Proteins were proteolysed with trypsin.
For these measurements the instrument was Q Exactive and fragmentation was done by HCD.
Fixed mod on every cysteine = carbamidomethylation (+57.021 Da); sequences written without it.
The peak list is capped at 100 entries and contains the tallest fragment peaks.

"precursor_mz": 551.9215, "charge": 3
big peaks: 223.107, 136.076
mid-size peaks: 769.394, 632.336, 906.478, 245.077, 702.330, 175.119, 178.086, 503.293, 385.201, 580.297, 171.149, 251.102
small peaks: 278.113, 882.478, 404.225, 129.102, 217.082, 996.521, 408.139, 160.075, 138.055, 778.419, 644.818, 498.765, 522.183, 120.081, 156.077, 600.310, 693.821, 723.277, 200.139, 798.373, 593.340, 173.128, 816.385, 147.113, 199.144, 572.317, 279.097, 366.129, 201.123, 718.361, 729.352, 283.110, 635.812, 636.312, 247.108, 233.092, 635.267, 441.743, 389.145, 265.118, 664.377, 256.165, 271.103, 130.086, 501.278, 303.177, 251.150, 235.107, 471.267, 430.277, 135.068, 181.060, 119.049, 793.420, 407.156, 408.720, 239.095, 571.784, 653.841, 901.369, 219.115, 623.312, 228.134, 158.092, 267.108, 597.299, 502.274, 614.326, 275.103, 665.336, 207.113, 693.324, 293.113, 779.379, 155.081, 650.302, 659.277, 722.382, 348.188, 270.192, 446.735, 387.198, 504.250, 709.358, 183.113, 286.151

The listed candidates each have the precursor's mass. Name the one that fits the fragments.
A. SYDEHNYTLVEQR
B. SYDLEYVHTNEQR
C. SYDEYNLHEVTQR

Best fit: C
b and y ions that find a matching peak: 7 for A, 6 for B and 16 for C.

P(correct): 99%
Annotated peaks: Y immonium 136.076, y1-NH3 158.092, internal-VT-CO 173.128, y1 175.119, internal-VT-H2O 183.113, internal-NL-CO 200.139, internal-VT 201.123, internal-DE-CO 217.082, a2 223.107, internal-NL 228.134, b2-H2O 233.092, internal-DE 245.077, b2 251.102, internal-LH 251.150, internal-EY-CO 265.118, internal-HE 267.108, internal-EY-H2O 275.103, internal-YN 278.113, internal-YD 279.097, y2-NH3 286.151, internal-EY 293.113, y2 303.177, b3 366.129, y6^2+ 385.201, y3-NH3 387.198, internal-EYN-H2O 389.145, y3 404.225, internal-EYN 407.156, internal-YDE 408.139, y7^2+ 441.743, y8^2+ 498.765, y4 503.293, internal-DEYN 522.183, y9-NH3^2+ 571.784, y9^2+ 580.297, y5-H2O 614.326, y5 632.336, y10-H2O^2+ 635.812, y10-H2O^2+ iso1 636.312, y10^2+ 644.818, y11-H2O^2+ 693.324, y11-NH3^2+ 693.821, y11^2+ 702.330, y6 769.394, y7 882.478, y8 996.521
Likely interfering peptide: VVGANAYAIAR (2+, m/z 552.81): b2 199.144, b3 256.165, y4 430.277, y5 593.340, y6 664.377, y7 778.419, y9 906.478